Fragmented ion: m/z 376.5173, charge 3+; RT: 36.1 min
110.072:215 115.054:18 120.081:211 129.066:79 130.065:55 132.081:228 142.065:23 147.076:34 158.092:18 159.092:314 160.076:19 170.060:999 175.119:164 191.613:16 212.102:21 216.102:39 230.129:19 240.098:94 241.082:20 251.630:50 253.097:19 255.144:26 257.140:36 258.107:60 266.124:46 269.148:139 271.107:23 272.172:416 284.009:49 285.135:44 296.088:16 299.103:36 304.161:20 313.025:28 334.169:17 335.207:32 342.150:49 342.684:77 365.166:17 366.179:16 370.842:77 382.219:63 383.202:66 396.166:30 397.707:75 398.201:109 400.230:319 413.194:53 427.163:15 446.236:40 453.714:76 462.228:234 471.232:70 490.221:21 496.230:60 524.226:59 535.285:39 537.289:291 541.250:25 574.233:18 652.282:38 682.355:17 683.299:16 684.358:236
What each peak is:
175.119	y_1
272.172	y_2
400.230	y_3
537.289	y_4
269.148	y_4^2+
684.358	y_5
342.684	y_5^2+
471.232	y_7^2+
158.092	y_1-NH3
255.144	y_2-NH3
382.219	y_3-H2O
383.202	y_3-NH3
334.169	y_5-NH3^2+
398.201	y_6-NH3^2+
462.228	y_7-H2O^2+
427.163	b_3-NH3
574.233	b_4-NH3
370.842	prec-NH3^3+
240.098	internal EQ-H2O
257.140	internal FH-CO
258.107	internal EQ
266.124	internal HQ
285.135	internal FH
413.194	internal QFH
541.250	internal QFHQ
110.072	Imm-H
120.081	Imm-F
159.092	Imm-W
Sequences that fit:
* WEQFHQPR: almost certain, 99%
Modified residues: none
Elemental formula: C52H70N16O13
Error: -0.7 ppm
Explained intensity: 59%
Cleavages seen: 6 of 7
Source protein: dCTP pyrophosphatase 1 (DCTPP1, Q9H773)
Protein positions: 47-54
Species: Homo sapiens
Neutral mass: 1126.530 Da

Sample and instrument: Taxonomy: Homo sapiens. How were the ions fragmented? By HCD.